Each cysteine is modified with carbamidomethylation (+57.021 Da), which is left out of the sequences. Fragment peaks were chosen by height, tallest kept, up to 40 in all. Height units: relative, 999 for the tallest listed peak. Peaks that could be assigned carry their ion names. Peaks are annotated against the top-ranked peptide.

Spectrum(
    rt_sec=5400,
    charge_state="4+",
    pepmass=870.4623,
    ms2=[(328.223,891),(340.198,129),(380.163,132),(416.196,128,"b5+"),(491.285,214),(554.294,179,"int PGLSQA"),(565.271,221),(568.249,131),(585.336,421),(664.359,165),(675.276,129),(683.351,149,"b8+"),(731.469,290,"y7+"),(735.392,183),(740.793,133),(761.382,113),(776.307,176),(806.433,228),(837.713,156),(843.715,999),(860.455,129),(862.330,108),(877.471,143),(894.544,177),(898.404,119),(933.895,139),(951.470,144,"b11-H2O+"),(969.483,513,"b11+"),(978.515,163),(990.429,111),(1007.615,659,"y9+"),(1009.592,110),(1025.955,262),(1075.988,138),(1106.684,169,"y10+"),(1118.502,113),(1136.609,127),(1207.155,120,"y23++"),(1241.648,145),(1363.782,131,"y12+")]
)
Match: LGGGMPGLSQAPPPSDAPVVDTAEQVYISSLALLK
Probability correct: 0.60
Competing matches: another sequence or form, probability 0.40

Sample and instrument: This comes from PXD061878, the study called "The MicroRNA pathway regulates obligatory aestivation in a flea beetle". The sample derives from Psylliodes chrysocephalus. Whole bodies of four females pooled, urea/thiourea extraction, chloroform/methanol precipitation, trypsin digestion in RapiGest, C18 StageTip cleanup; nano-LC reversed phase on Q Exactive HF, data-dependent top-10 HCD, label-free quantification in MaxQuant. Experimental condition: material: whole body, adult females (pool of 4). Proteins were subjected to digestion with trypsin. Fragmentation by HCD.